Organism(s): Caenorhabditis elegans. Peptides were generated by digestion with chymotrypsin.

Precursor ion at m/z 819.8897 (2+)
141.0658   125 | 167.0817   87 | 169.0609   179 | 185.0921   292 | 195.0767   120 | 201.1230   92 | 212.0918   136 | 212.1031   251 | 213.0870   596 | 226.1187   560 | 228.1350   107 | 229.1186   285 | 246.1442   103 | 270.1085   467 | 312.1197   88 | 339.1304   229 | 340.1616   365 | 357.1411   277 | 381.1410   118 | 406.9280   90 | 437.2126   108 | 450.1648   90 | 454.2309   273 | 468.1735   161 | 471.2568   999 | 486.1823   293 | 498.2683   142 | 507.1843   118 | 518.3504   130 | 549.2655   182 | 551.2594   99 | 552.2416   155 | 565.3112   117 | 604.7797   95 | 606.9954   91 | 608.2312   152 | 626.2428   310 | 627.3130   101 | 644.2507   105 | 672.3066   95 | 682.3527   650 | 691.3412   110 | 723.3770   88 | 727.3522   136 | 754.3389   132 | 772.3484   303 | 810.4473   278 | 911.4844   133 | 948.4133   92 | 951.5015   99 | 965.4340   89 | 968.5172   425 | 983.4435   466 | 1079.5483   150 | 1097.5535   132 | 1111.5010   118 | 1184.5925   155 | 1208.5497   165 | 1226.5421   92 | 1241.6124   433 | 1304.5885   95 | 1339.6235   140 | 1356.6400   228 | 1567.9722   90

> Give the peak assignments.
y2 = 246.1442, y4 = 471.2568, y6 = 682.3527, y7 = 810.4473, y9 = 968.5172, y10 = 1097.5535, y11 = 1184.5925, y12 = 1241.6124, y13 = 1356.6400, y14(2+) = 727.3522, b15(2+) = 754.3389, y2-18 = 228.1350, y2-17 = 229.1186, y4-17 = 454.2309, y10-18 = 1079.5483, y13-17 = 1339.6235, b2-17 = 169.0609, b4-17 = 381.1410, internal-PDG = 270.1085, internal-NPQ = 340.1616, internal-PDGS = 357.1411, internal-PNPQ = 437.2126, internal-PDGSE = 486.1823, internal-PNPQN = 551.2594

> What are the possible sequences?
* ANPDGSEGTKPNPQNL (0.99)

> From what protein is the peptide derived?
Putative rRNA methyltransferase (CELE_H06I04.3, Q9N5N9), residues 218 to 233.